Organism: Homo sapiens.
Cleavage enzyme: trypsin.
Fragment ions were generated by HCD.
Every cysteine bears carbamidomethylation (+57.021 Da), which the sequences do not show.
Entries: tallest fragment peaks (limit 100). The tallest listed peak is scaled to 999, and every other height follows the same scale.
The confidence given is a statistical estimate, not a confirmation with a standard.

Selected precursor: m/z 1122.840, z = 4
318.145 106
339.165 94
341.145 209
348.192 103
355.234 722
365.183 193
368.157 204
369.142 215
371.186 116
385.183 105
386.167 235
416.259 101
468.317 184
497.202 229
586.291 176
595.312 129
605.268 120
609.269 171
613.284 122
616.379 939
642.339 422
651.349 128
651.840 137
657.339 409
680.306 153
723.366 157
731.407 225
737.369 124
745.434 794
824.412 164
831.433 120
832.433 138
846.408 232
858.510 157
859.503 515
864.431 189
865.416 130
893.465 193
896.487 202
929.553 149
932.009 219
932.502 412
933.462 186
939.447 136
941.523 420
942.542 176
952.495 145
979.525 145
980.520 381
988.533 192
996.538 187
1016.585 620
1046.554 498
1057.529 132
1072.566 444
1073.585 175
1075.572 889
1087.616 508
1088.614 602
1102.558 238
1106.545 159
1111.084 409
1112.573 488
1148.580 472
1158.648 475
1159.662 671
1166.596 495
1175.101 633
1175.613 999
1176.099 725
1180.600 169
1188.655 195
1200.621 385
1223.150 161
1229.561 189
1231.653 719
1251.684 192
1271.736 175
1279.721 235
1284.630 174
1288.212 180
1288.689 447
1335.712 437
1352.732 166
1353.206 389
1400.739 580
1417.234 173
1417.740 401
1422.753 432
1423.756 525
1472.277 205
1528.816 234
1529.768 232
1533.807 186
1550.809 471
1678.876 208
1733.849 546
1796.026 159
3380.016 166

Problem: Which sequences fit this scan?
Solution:
- LLQLKSEEMQTVQQEQLLQETQALQQSFLSEKDSLLQR [0.99]

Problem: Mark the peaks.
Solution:
y3 416.259
y5 616.379
y6 731.407
y7 859.503
y8 988.533
y9 1075.572
y10 1188.655
y11 1335.712
y12 1422.753
y13 1550.809
y14 1678.876
y15(2+) 896.487
y16(2+) 932.009
y18(2+) 1046.554
y19(2+) 1111.084
y20(2+) 1175.101
y21(2+) 1231.653
y22(2+) 1288.212
b3 355.234
b4 468.317
b8 941.523
b9 1072.566
b10 1200.621
b11(2+) 651.349
b12 1400.739
b13 1528.816
b15(2+) 893.465
b26(2+) 1533.807
y14-NH3(2+) 831.433
y19-NH3(2+) 1102.558
y20-NH3(2+) 1166.596
y21-NH3(2+) 1223.150
y25-NH3(2+) 1472.277
b11-NH3 1284.630
b11-H2O(2+) 642.339
SFL internal 348.192
QQE-H2O internal 368.157
QQE internal 386.167
y20(2+) 13C 1175.613
y12 13C 1423.756

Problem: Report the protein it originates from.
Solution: Plectin (PLEC, Q15149), residues 2605 to 2642.